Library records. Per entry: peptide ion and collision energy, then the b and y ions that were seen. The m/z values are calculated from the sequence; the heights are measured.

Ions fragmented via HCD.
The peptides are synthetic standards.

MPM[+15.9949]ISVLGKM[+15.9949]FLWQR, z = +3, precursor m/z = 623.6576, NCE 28
(869.463, 100)[y14++] (690.876, 94)[y11++] (747.419, 75)[y12++] (749.409, 47)[y5+] (820.936, 47)[y13++] (489.257, 44)[y3+] (896.445, 39)[y6+] (541.284, 25)[y8++]
(175.119, 22)[y1+] (597.826, 22)[y9++] (1081.561, 19)[y8+] (376.136, 17)[b3+] (647.360, 17)[y10++] (675.320, 14)[b6+] (788.404, 14)[b7+] (303.178, 11)[y2+]
(973.521, 11)[b9+] (229.101, 8)[b2+] (245.132, 8)[y3++] (448.726, 8)[y6++] (512.773, 8)[y7++] (560.782, 6)[b10++] (1194.645, 3)[y9+]

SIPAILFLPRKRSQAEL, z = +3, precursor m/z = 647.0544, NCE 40
(821.494, 100)[y14++] (870.020, 86)[y15++] (729.433, 83)[y12++] (785.975, 81)[y13++] (672.891, 54)[y11++] (132.102, 23)[y1+] (201.123, 23)[b2+] (542.815, 13)[y9++]
(599.357, 10)[y10++] (831.468, 7)[y7+] (1084.622, 7)[y9+]

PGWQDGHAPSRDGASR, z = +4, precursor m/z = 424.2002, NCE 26
(423.215, 100)[y8++] (458.733, 78)[y9++] (532.914, 72)[y15+++] (370.851, 37)[y11+++] (677.316, 37)[y13++] (613.287, 33)[y12++] (389.667, 27)[b7++] (555.774, 24)[y11++]
(527.263, 19)[y10++] (513.906, 18)[y14+++] (351.844, 13)[y10+++] (584.246, 12)[b5+] (390.210, 10)[y4+] (155.081, 7)[b2+] (425.186, 7)[b8++] (451.880, 7)[y13+++]
(435.530, 6)[b12+++] (469.219, 6)[b4+] (409.194, 4)[y12+++] (641.268, 4)[b6+] (175.119, 3)[y1+] (282.479, 3)[y8+++] (341.161, 3)[b3+] (505.237, 3)[y5+]
(778.327, 3)[b7+] (374.688, 1)[y7++]

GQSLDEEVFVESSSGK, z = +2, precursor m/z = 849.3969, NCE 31
(840.410, 100)[y8+] (1312.590, 54)[y12+] (186.087, 52)[b2+] (594.273, 52)[y6+] (939.478, 51)[y9+] (465.230, 47)[y5+] (693.341, 42)[y7+] (273.119, 35)[b3+]
(1068.521, 35)[y10+] (1197.563, 31)[y11+] (1512.706, 19)[y14+] (378.198, 18)[y4+] (1425.674, 14)[y13+] (291.166, 13)[y3+] (204.134, 8)[y2+] (501.230, 6)[b5+]
(147.113, 3)[y1+] (759.316, 3)[b7+] (858.384, 3)[b8+] (1005.452, 3)[b9+] (386.203, 2)[b4+] (630.273, 2)[b6+]

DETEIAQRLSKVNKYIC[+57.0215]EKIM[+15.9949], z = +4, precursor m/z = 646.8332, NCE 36
(245.077, 100)[b2+] (166.053, 51)[y1+] (780.752, 39)[y19+++] (666.361, 30)[y16+++] (279.137, 27)[y2+] (704.055, 26)[y17+++] (696.305, 23)[y5+] (747.069, 20)[y18+++]
(809.390, 18)[y6+] (346.124, 15)[b3+] (407.232, 11)[y3+] (972.453, 10)[y7+] (536.275, 7)[y4+] (642.682, 7)[y15+++] (475.167, 6)[b4+] (607.799, 6)[y9++]
(550.778, 5)[y8++] (657.333, 5)[y10++] (599.995, 3)[y14+++] (721.381, 3)[y11++] (764.897, 3)[y12++] (821.439, 3)[y13++] (899.489, 3)[y14++] (348.656, 2)[y5++]
(1055.579, 2)[y17++] (538.293, 1)[b14+++]

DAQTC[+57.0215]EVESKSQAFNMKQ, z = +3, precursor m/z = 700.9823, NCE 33
(147.076, 100)[y1+] (187.071, 79)[b2+] (275.171, 65)[y2+] (315.130, 32)[b3+] (893.909, 25)[y15++] (738.360, 23)[y6+] (520.255, 21)[y4+] (953.451, 21)[y8+]
(406.212, 20)[y3+] (416.178, 20)[b4+] (649.314, 20)[y11++] (667.323, 20)[y5+] (698.848, 17)[y12++] (843.385, 17)[y14++] (763.369, 15)[y13++] (584.793, 11)[y10++]
(866.419, 8)[y7+] (1168.578, 8)[y10+] (541.277, 7)[y9++] (1081.546, 6)[y9+] (1297.620, 6)[y11+] (334.165, 3)[y5++]

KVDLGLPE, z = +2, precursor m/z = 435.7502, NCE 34
(245.113, 100)[y2+] (626.387, 18)[b6+] (513.303, 7)[b5+] (343.198, 4)[b3+] (148.060, 3)[y1+] (456.282, 2)[b4+]